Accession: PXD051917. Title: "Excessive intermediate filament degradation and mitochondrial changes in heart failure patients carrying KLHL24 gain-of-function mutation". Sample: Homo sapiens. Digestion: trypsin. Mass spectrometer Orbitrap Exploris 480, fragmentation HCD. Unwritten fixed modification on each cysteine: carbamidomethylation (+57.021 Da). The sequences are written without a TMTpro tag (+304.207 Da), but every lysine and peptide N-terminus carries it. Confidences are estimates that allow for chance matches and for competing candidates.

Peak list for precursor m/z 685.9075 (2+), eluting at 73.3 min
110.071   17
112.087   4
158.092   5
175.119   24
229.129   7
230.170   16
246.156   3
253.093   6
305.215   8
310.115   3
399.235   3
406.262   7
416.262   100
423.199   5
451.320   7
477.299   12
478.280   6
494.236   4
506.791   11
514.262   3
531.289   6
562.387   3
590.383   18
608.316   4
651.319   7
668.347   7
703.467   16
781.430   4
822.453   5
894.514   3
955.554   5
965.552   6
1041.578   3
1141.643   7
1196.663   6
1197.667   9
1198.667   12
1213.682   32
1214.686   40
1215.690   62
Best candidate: TALIHDGLAR
Posterior probability: 99%
Mods: only the fixed ones; Monoisotopic mass: 1369.8002 Da; Precursor error: +0.2 ppm; Explained intensity: 59%; Cleavages seen: 9 of 9; Precursor neutral mass: 1369.800 Da; Residues the ladder does not order: none
Assigned peaks: H immonium 110.07 | R-NH3 immonium 112.09 | y1-NH3 158.09 | y1 175.12 | y2-NH3 229.13 | y2 246.16 | int HD 253.09 | intact tag 305.22 | int HDG 310.12 | y4-NH3 399.24 | b1 406.26 | y4 416.26 | int IHDG 423.20 | b2 477.30 | b6^2+ 478.28 | b7^2+ 506.79 | y5-NH3 514.26 | y5 531.29 | a3 562.39 | b3 590.38 | y6-NH3 651.32 | y6 668.35 | b4 703.47 | y7 781.43 | y8 894.51 | b6 955.55 | y9 965.55